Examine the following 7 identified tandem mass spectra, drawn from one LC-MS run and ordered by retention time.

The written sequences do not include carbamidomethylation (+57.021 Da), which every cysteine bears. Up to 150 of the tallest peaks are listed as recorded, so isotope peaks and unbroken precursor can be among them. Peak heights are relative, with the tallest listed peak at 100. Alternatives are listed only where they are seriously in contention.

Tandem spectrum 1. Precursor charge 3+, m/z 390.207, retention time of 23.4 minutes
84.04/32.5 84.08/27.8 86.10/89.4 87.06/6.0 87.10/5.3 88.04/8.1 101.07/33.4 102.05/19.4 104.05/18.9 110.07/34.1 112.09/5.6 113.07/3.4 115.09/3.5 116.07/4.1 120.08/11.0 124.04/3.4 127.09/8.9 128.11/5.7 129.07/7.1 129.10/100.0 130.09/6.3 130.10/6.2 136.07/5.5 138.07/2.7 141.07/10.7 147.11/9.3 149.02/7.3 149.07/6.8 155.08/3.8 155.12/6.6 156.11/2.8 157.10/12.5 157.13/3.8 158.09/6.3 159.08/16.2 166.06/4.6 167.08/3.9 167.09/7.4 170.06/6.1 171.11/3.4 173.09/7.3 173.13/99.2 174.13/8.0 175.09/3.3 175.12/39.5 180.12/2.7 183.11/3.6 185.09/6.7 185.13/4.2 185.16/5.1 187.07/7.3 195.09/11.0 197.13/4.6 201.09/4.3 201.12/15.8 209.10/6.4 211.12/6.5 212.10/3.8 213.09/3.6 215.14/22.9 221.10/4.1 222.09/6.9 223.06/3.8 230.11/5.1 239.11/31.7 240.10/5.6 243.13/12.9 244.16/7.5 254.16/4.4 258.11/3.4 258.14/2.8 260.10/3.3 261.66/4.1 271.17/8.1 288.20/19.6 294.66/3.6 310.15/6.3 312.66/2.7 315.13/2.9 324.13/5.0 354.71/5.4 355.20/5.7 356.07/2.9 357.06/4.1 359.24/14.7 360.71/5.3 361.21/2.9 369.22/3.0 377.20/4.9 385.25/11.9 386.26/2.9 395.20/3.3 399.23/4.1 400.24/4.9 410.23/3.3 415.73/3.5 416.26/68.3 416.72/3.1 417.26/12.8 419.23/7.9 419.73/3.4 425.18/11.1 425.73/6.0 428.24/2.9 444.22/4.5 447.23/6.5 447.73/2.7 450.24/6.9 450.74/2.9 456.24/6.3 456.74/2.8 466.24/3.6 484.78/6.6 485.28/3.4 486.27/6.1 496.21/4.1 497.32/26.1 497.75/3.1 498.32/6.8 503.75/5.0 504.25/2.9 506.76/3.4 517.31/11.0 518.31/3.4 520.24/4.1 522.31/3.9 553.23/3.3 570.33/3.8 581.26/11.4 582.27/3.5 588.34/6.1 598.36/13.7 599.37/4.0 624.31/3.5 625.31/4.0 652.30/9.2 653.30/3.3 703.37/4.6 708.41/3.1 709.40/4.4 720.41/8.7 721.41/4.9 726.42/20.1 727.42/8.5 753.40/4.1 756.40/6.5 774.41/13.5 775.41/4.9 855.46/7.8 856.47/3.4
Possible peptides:
1. GVTHADATGALR | 0.99
Calculated mass: 1167.5996 Da
Share of listed intensity explained: 40%
Peak assignments: 175.12: y1, 288.20: y2, 359.24: y3, 180.12: y3++, 416.26: y4, 517.31: y5, 588.34: y6, 703.37: y7, 774.41: y8, 456.24: y9++, 506.76: y10++, 157.10: b2, 258.14: b3, 395.20: b4, 466.24: b5, 581.26: b6, 652.30: b7, 158.09: y1-NH3, 271.17: y2-NH3, 399.23: y4-NH3, 570.33: y6-H2O, 756.40: y8-H2O, 447.23: y9-H2O++, 129.10: a2, 624.31: a7, 212.10: internal ATG-H2O, 230.11: internal ATG, 258.11: internal ADA, 310.15: internal THA, 324.13: internal HAD, 425.18: internal THAD, 86.10: imm(L/I), 88.04: imm(D), 110.07: imm(H), 112.09: imm(R-NH3), 87.10: imm(L/I) M+1, 130.10: a2 M+1, 417.26: y4 M+1, 447.73: y9-H2O++ M+1, 456.74: y9++ M+1, 518.31: y5 M+1, 582.27: b6 M+1, 653.30: b7 M+1, 775.41: y8 M+1

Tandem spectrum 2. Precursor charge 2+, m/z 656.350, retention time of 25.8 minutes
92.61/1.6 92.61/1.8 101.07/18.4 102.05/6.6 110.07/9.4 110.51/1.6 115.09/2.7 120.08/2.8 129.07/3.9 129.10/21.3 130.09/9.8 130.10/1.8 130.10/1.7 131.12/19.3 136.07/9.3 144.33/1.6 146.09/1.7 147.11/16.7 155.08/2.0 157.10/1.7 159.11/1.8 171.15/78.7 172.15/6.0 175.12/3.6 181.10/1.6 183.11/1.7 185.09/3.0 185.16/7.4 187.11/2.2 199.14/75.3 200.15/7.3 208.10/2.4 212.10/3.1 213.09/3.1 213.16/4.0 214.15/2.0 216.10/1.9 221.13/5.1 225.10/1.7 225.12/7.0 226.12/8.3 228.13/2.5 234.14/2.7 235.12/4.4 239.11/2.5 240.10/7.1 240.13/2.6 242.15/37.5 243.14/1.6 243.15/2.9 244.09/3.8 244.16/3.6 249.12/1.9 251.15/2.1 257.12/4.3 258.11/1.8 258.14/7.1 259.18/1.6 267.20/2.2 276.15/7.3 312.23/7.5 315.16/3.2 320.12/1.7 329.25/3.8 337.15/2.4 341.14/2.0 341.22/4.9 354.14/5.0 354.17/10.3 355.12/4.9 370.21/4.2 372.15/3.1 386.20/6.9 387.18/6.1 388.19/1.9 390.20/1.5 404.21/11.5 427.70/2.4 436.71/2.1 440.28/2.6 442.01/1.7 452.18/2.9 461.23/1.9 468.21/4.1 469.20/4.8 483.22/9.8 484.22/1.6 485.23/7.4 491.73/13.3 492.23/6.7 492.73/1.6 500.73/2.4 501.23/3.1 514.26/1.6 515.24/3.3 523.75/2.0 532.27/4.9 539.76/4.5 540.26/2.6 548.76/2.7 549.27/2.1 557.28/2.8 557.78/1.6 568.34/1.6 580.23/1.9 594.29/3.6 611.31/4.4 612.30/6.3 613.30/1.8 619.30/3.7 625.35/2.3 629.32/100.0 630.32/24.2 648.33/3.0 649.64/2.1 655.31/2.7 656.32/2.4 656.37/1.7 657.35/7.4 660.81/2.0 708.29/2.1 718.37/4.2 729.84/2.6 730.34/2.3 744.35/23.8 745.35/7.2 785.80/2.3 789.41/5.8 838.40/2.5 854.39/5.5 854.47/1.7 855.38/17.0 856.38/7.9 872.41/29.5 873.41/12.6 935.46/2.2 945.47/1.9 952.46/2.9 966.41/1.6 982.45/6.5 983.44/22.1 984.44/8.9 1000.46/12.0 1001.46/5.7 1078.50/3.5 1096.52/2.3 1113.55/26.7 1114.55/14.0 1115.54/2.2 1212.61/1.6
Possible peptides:
1. VVLQQDPQQEK | 0.99
Calculated mass: 1310.6830 Da
Share of listed intensity explained: 78%
Peak assignments: 147.11: y1, 276.15: y2, 404.21: y3, 532.27: y4, 629.32: y5, 315.16: y5++, 744.35: y6, 872.41: y7, 436.71: y7++, 1000.46: y8, 500.73: y8++, 1113.55: y9, 557.28: y9++, 1212.61: y10, 199.14: b2, 312.23: b3, 440.28: b4, 568.34: b5, 129.10: y1-H2O, 130.09: y1-NH3, 258.14: y2-H2O, 386.20: y3-H2O, 387.18: y3-NH3, 514.26: y4-H2O, 515.24: y4-NH3, 611.31: y5-H2O, 612.30: y5-NH3, 854.39: y7-H2O, 855.38: y7-NH3, 427.70: y7-H2O++, 982.45: y8-H2O, 983.44: y8-NH3, 491.73: y8-H2O++, 1096.52: y9-NH3, 548.76: y9-NH3++, 171.15: a2, 185.09: internal DP-CO, 185.16: internal VL-CO, 213.09: internal DP, 213.16: internal VL, 214.15: internal LQ-CO, 216.10: internal QD-CO, 226.12: internal PQ, 240.10: internal QE-H2O, 242.15: internal LQ, 244.09: internal QD, 257.12: internal QQ, 258.11: internal QE, 341.14: internal QDP, 341.22: internal VLQ, 354.17: internal PQQ, 370.21: internal LQQ, 372.15: internal QQD, 469.20: internal QQDP, 483.22: internal PQQE, 485.23: internal LQQD, 101.07: imm(Q), 102.05: imm(E), 130.10: y1-H2O M+1, 172.15: a2 M+1, 200.15: b2 M+1, 243.15: internal LQ M+1, 388.19: y3-NH3 M+1, 484.22: internal PQQE M+1, 492.23: y8-H2O++ M+1, 492.73: y8-H2O++ M+2, 549.27: y9-NH3++ M+1, 557.78: y9++ M+1, 613.30: y5-NH3 M+1, 630.32: y5 M+1, 745.35: y6 M+1, 856.38: y7-NH3 M+1, 873.41: y7 M+1, 984.44: y8-NH3 M+1, 1001.46: y8 M+1, 1114.55: y9 M+1, 1115.54: y9 M+2

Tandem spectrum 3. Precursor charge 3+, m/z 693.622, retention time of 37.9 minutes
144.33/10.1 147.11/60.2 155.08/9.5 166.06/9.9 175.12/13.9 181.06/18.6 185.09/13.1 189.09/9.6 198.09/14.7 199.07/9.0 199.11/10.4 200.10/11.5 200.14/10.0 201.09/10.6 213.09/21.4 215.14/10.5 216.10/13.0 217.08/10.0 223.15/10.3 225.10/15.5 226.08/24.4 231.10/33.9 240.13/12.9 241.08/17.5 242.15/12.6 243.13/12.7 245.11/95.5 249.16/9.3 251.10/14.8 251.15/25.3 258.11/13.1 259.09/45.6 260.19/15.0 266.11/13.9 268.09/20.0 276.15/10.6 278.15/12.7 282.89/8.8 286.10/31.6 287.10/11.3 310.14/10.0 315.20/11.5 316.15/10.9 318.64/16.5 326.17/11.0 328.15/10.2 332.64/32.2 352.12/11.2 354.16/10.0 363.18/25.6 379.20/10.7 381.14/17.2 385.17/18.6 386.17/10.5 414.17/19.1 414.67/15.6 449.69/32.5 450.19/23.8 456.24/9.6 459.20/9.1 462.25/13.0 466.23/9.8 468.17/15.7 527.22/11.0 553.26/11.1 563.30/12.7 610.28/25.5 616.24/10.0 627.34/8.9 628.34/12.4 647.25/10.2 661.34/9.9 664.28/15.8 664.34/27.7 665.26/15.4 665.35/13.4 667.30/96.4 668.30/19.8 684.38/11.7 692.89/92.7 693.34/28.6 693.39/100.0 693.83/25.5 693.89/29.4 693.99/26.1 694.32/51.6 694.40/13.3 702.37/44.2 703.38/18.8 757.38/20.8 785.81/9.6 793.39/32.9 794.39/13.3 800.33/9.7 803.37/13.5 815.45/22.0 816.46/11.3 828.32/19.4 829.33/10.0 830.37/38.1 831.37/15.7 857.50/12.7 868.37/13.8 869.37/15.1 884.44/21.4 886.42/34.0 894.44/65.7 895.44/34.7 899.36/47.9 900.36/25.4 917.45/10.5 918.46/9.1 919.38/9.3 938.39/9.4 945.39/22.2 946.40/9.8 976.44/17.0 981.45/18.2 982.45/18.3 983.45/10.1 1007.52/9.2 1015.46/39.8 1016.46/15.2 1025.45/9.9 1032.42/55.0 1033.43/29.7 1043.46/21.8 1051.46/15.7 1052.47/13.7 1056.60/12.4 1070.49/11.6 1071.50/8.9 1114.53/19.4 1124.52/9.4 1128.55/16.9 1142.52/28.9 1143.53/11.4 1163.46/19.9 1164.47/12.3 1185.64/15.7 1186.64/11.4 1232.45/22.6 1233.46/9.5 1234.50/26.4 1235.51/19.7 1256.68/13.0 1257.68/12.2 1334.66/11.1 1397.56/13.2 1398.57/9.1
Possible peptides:
1. QNGSASHYAMSDYGGSSTMK | 0.99
Calculated mass: 2077.8470 Da
Share of listed intensity explained: 30%
Peak assignments: 147.11: y1, 278.15: y2, 379.20: y3, 466.23: y4, 553.26: y5, 610.28: y6, 667.30: y7, 830.37: y8, 945.39: y9, 1032.42: y10, 1163.46: y11, 1234.50: y12, 1397.56: y13, 225.10: b2-H2O, 226.08: b2-NH3, 527.22: b6-H2O, 664.28: b7-H2O, 665.26: b7-NH3, 332.64: b7-H2O++, 828.32: b8-NH3, 414.17: b8-H2O++, 899.36: b9-NH3, 449.69: b9-H2O++, 1232.45: b12-NH3, 616.24: b12-H2O++, 198.09: internal GSA-H2O, 216.10: internal GSA, 459.20: internal ASHY, 414.67: b8-H2O++ M+1, 450.19: b9-H2O++ M+1, 668.30: y7 M+1, 829.33: b8-NH3 M+1, 831.37: y8 M+1, 900.36: b9-NH3 M+1, 946.40: y9 M+1, 1033.43: y10 M+1, 1164.47: y11 M+1, 1233.46: b12-NH3 M+1, 1235.51: y12 M+1, 1398.57: y13 M+1

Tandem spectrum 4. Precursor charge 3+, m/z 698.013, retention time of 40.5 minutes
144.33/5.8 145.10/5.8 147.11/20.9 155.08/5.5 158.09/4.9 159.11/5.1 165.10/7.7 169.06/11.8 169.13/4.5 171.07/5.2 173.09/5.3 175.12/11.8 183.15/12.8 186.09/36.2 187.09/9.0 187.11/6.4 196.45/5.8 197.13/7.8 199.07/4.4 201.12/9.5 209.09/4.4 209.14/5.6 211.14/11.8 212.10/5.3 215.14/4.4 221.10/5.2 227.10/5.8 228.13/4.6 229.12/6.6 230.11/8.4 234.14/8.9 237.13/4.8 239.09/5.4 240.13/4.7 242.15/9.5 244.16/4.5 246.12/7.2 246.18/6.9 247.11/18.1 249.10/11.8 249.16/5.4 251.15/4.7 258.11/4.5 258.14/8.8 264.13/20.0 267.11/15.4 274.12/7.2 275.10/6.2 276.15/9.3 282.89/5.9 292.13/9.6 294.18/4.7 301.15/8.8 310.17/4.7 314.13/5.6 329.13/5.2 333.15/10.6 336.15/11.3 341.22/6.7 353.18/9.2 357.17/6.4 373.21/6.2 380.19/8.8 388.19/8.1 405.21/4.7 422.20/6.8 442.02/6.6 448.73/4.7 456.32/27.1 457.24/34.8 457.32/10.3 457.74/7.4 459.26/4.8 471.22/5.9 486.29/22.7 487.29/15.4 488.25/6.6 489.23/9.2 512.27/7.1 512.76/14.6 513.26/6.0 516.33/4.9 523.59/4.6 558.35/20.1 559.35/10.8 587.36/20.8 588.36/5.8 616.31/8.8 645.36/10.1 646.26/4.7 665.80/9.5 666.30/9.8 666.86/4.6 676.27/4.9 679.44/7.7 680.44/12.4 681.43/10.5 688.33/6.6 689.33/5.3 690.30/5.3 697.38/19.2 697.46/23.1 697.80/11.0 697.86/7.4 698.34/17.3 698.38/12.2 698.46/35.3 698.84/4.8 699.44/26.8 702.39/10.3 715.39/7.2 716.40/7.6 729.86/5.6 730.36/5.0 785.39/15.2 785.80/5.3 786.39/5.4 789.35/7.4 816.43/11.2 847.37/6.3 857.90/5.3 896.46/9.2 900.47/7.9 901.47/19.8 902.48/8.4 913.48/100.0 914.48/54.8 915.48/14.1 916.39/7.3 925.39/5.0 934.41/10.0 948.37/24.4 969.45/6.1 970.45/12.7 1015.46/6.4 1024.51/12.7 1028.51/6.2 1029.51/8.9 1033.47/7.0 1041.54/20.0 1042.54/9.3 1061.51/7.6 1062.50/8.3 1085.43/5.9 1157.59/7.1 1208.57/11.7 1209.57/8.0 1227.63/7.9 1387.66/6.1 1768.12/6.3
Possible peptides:
1. QYLTQACSVQPNDANVRK | 0.99
Calculated mass: 2091.0167 Da
Share of listed intensity explained: 33%
Peak assignments: 147.11: y1, 516.33: y4, 587.36: y5, 294.18: y5++, 702.39: y6, 816.43: y7, 913.48: y8, 457.24: y8++, 1041.54: y9, 1227.63: y11, 1387.66: y12, 729.86: y13++, 292.13: b2, 405.21: b3, 896.46: y8-NH3, 448.73: y8-NH3++, 1024.51: y9-NH3, 512.27: y9-H2O++, 512.76: y9-NH3++, 274.12: b2-H2O, 275.10: b2-NH3, 388.19: b3-NH3, 488.25: b4-H2O, 489.23: b4-NH3, 616.31: b5-H2O, 688.33: b6-NH3, 847.37: b7-H2O, 934.41: b8-H2O, 1033.47: b9-H2O, 264.13: a2, 301.15: internal TQA, 457.74: y8++ M+1, 513.26: y9-NH3++ M+1, 588.36: y5 M+1, 730.36: y13++ M+1, 914.48: y8 M+1, 915.48: y8 M+2, 1042.54: y9 M+1
Apparently also in the isolation window: GQFCGQAGTPLEK (2+, m/z 696.83): 186.09: b2, 276.15: y2, 333.15: b3, 486.29: y4, 715.39: y7, 900.47: y9

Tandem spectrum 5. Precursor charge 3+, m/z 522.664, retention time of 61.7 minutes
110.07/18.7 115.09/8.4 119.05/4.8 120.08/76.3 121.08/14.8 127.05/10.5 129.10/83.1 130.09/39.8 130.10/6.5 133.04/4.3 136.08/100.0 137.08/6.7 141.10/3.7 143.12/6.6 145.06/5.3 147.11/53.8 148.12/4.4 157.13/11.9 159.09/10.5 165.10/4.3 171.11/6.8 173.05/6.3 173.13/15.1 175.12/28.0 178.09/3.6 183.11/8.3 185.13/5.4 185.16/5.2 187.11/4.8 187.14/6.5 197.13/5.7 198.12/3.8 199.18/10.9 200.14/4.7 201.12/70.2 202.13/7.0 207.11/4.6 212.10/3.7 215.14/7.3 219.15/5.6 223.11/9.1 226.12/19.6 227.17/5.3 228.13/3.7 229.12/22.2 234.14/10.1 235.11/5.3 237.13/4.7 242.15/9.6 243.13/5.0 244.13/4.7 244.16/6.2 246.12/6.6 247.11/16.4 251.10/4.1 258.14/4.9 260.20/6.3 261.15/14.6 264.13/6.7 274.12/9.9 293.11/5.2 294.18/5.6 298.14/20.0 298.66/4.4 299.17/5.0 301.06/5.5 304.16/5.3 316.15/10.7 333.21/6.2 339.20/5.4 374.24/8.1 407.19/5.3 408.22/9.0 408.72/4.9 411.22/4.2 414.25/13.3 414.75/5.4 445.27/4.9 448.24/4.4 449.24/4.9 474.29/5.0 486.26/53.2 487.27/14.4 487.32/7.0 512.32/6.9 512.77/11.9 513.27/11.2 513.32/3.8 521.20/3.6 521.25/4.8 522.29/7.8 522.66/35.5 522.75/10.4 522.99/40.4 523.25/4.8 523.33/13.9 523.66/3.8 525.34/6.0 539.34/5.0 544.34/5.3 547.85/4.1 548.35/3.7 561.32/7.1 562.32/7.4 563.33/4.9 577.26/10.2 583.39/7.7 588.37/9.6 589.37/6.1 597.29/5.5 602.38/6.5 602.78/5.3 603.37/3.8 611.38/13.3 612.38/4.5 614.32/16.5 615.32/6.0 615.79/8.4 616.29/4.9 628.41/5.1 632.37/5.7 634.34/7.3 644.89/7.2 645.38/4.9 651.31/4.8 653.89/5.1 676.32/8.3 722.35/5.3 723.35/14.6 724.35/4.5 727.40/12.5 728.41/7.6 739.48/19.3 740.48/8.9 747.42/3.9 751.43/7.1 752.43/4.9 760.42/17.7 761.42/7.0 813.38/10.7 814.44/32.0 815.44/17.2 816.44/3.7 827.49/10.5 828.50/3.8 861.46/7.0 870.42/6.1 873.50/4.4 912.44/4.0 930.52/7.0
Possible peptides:
1. LLREVKPQIQTLK | 0.99
Calculated mass: 1564.9665 Da
Share of listed intensity explained: 26%
Peak assignments: 147.11: y1, 260.20: y2, 602.38: y5, 827.49: y7, 414.25: y7++, 227.17: b2, 512.32: b4, 611.38: b5, 739.48: b6, 539.34: b9++, 603.37: b10++, 653.89: b11++, 129.10: y1-H2O, 130.09: y1-NH3, 474.29: b8-NH3++, 644.89: b11-H2O++, 199.18: a2, 583.39: a5, 522.66: p+++, 130.10: y1-H2O M+1, 148.12: y1 M+1, 414.75: y7++ M+1, 513.32: b4 M+1, 522.99: p+++ M+1, 523.33: p+++ M+2, 523.66: p+++ M+3, 612.38: b5 M+1, 645.38: b11-H2O++ M+1, 740.48: b6 M+1, 828.50: y7 M+1

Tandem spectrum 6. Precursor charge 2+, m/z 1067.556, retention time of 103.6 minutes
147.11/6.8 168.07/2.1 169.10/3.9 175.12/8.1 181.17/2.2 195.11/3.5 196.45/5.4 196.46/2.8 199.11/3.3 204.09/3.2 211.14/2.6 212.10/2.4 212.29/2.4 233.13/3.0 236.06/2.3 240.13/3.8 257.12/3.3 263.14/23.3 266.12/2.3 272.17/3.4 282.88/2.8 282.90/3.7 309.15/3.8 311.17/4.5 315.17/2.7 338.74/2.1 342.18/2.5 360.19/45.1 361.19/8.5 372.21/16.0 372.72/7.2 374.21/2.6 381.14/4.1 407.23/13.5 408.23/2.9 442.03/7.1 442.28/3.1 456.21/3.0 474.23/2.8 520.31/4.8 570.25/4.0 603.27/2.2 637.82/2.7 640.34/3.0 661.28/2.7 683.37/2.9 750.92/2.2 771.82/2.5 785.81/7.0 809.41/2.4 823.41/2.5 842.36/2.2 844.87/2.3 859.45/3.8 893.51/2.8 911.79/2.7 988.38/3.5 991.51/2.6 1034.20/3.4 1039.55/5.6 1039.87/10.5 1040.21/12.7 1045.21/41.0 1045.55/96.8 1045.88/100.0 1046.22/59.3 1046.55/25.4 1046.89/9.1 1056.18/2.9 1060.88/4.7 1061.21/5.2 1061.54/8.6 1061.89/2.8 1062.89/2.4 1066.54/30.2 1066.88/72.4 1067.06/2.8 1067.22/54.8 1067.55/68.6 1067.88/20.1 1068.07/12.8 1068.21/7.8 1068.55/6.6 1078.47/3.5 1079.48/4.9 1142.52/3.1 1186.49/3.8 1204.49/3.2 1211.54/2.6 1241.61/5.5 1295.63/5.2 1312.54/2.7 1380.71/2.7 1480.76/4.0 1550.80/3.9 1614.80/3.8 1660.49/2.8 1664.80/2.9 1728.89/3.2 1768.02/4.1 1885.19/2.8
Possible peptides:
1. KSEPAAAVDSADVPLYLPYK | 0.90
Calculated mass: 2133.0994 Da
Share of listed intensity explained: 12%
Peak assignments: 147.11: y1, 407.23: y3, 520.31: y4, 683.37: y5, 893.51: y7, 1380.71: y12, 1550.80: y14, 1142.52: b12, 1241.61: b13, 1614.80: b16, 199.11: b2-NH3, 1067.55: p++, 408.23: y3 M+1

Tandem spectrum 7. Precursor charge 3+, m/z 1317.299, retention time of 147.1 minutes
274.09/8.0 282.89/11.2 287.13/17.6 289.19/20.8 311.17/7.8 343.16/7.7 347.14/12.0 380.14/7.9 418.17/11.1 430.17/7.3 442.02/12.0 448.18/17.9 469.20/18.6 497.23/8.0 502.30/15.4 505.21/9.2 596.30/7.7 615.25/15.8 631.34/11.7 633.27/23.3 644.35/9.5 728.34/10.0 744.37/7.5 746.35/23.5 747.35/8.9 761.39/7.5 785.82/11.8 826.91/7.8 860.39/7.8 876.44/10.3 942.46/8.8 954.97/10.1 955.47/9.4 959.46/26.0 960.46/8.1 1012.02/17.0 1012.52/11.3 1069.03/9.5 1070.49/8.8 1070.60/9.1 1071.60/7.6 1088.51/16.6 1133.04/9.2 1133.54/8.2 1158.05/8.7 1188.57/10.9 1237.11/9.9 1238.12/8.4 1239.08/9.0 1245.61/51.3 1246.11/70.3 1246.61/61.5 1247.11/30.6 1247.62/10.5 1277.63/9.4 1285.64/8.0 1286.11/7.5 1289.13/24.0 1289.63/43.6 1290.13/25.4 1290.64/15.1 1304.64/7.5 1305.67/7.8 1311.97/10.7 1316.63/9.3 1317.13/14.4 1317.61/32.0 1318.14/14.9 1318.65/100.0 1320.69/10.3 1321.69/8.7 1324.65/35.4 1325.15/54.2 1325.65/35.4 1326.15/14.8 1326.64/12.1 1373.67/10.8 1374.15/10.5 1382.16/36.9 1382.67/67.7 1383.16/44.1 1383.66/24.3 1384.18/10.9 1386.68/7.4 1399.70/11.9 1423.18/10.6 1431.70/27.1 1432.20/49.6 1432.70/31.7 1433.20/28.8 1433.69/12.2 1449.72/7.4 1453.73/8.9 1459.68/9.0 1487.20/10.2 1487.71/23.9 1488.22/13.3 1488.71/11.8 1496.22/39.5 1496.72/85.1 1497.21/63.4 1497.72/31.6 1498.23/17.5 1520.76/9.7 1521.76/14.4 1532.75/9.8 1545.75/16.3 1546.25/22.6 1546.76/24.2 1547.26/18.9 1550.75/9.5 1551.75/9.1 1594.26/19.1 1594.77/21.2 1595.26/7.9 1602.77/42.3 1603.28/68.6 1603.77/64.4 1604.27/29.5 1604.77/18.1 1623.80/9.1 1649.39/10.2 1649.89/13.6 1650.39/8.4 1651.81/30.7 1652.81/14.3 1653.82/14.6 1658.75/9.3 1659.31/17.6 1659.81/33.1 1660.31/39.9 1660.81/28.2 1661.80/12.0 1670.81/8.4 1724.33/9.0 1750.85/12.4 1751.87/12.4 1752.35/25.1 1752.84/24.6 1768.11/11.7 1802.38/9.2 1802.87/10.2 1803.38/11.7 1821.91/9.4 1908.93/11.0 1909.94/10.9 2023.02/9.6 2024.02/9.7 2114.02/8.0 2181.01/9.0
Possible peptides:
1. SQMTGQINVEVDASPQQDLSAVMAEIREQYENVAAK | 0.99
Calculated mass: 3948.8833 Da
Share of listed intensity explained: 71%
Peak assignments: 289.19: y3, 502.30: y5, 631.34: y6, 1320.69: y11, 1449.72: y12, 1520.76: y13, 1651.81: y14, 1821.91: y16, 1908.93: y17, 954.97: y17++, 1069.03: y19++, 1245.61: y22++, 1289.13: y23++, 1324.65: y24++, 1382.16: y25++, 1431.70: y26++, 1496.22: y27++, 1545.75: y28++, 1602.77: y29++, 1659.31: y30++, 1751.87: y32++, 1802.38: y33++, 347.14: b3, 448.18: b4, 505.21: b5, 633.27: b6, 746.35: b7, 860.39: b8, 959.46: b9, 1088.51: b10, 1188.57: y21-NH3++, 1237.11: y22-NH3++, 1423.18: y26-NH3++, 1487.20: y27-H2O++, 1487.71: y27-NH3++, 1594.26: y29-NH3++, 430.17: b4-H2O, 615.25: b6-H2O, 728.34: b7-H2O, 1070.49: b10-H2O, 287.13: internal TGQ, 343.16: internal NVE, 418.17: internal QMTG, 469.20: internal PQQD, 747.35: b7 M+1, 960.46: b9 M+1, 1246.11: y22++ M+1, 1246.61: y22++ M+2, 1247.11: y22++ M+3, 1289.63: y23++ M+1, 1290.13: y23++ M+2, 1290.64: y23++ M+3, 1321.69: y11 M+1, 1325.15: y24++ M+1, 1325.65: y24++ M+2, 1326.15: y24++ M+3, 1382.67: y25++ M+1, 1383.16: y25++ M+2, 1383.66: y25++ M+3, 1432.20: y26++ M+1, 1432.70: y26++ M+2, 1433.20: y26++ M+3, 1488.22: y27-NH3++ M+1, 1488.71: y27-NH3++ M+2, 1496.72: y27++ M+1, 1497.21: y27++ M+2, 1497.72: y27++ M+3, 1521.76: y13 M+1, 1546.25: y28++ M+1, 1546.76: y28++ M+2, 1547.26: y28++ M+3, 1594.77: y29-NH3++ M+1, 1595.26: y29-NH3++ M+2, 1603.28: y29++ M+1, 1603.77: y29++ M+2, 1604.27: y29++ M+3, 1652.81: y14 M+1, 1653.82: y14 M+2, 1659.81: y30++ M+1, 1660.31: y30++ M+2, 1660.81: y30++ M+3, 1909.94: y17 M+1

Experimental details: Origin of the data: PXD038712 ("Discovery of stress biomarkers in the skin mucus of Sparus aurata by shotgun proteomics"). Sample origin: Sparus aurata. Gilthead seabream were exposed to mild and more intense levels of different stressors (overcrowding, repeated net-handling, hypoxia) in triplicate tanks, with four fish per tank sampled. Skin mucus proteomes were profiled by shotgun proteomics to find minimally invasive stress biomarkers and stress-related pathway changes. Recorded for this sample: material: skin mucus; treatment: hypoxia. Peptides were produced with trypsin as the protease. Spectrometer: Q Exactive.